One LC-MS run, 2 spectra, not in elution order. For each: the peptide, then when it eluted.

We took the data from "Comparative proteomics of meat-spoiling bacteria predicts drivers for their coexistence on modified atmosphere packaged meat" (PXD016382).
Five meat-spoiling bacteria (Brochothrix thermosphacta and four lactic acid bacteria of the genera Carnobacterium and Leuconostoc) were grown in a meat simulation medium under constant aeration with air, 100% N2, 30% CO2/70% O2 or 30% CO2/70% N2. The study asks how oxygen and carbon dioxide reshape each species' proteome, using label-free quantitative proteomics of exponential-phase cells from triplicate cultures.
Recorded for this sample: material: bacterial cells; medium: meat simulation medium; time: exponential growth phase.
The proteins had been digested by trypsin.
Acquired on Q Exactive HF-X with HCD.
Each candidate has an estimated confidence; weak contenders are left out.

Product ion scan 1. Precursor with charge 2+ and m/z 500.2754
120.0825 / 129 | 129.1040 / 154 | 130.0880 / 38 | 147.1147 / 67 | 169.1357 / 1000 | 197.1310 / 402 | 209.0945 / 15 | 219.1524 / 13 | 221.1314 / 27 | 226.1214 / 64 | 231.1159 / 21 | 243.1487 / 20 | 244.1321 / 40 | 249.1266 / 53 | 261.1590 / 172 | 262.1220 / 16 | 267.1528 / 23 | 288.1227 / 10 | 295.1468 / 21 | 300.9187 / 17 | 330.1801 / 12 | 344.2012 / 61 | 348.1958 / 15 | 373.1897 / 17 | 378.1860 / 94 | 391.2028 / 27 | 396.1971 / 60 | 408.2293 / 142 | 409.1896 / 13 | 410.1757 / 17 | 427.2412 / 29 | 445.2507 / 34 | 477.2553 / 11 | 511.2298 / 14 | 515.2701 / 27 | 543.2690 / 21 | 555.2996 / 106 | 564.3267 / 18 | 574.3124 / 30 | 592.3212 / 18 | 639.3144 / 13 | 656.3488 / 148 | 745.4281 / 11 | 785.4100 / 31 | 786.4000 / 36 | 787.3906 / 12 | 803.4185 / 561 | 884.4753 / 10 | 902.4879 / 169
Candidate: PVFTFFNK
How sure: almost certain, 99%
Alternatives: none
Peak annotations:
a2+: 169.14
y6+: 803.42
b2+: 197.13
y2+: 261.16
y7+: 902.49
y1-H2O+: 129.10
y5+: 656.35
y3+: 408.23
immonium F: 120.08
y4+: 555.30
internal-FTF-H2O: 378.19
y1+: 147.11
b3+: 344.20
internal-FTF: 396.20
internal-FT: 249.13
y2-NH3+: 244.13
y1-NH3+: 130.09
b4+: 445.25
y6-H2O+: 785.41
b5-H2O+: 574.31
b4-H2O+: 427.24
internal-FT-CO: 221.13
y3-NH3+: 391.20
internal-FF-CO: 267.15
internal-FT-H2O: 231.12
internal-FTFF: 543.27
internal-FF: 295.15
y2-H2O+: 243.15
b5+: 592.32
a5+: 564.33
internal-FN: 262.12
internal-VFT: 348.20
internal-FFN: 409.19
y7-H2O+: 884.48
Retention time: 61.3 min

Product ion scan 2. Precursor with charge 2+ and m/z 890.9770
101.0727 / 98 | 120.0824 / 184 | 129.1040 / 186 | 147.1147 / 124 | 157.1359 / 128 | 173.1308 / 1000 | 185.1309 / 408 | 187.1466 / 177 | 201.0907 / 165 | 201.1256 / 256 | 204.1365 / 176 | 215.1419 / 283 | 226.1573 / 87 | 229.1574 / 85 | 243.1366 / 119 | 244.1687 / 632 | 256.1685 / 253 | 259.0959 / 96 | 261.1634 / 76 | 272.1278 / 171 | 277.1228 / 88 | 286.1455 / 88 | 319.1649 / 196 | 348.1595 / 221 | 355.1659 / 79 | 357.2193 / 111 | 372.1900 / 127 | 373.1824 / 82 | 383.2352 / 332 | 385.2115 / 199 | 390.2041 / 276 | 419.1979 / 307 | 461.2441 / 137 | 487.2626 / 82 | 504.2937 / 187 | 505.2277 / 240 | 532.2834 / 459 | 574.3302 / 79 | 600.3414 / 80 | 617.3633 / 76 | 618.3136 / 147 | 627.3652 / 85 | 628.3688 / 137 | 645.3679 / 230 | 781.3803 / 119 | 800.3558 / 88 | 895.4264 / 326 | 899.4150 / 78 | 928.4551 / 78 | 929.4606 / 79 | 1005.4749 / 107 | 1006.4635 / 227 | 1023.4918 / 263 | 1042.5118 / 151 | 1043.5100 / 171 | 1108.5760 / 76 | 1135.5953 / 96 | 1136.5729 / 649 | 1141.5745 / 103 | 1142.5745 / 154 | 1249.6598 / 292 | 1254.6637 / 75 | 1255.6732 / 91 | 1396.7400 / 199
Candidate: IAAEFILQNYLDAN(deam)GK
How sure: almost certain, 99%
Alternatives: none
Peak annotations:
y10+: 1136.57
b5+: 532.28
b2+: 185.13
y8+: 895.43
internal-AAEF: 419.20
y11+: 1249.66
y4+: 390.20
y9+: 1023.49
b3+: 256.17
y5+: 505.23
b6+: 645.37
y9-NH3+: 1006.46
internal-AEF: 348.16
b4+: 385.21
y3+: 319.16
y1-H2O+: 129.10
immonium F: 120.08
y2+: 204.14
internal-AAE: 272.13
internal-AE: 201.09
y6+: 618.31
internal-AEFI: 461.24
a2+: 157.14
y4-H2O+: 372.19
y1+: 147.11
y7+: 781.38
a4+: 357.22
y9-H2O+: 1005.47
immonium Q: 101.07
internal-EF: 277.12
internal-FI: 261.16
Retention time: 60.7 min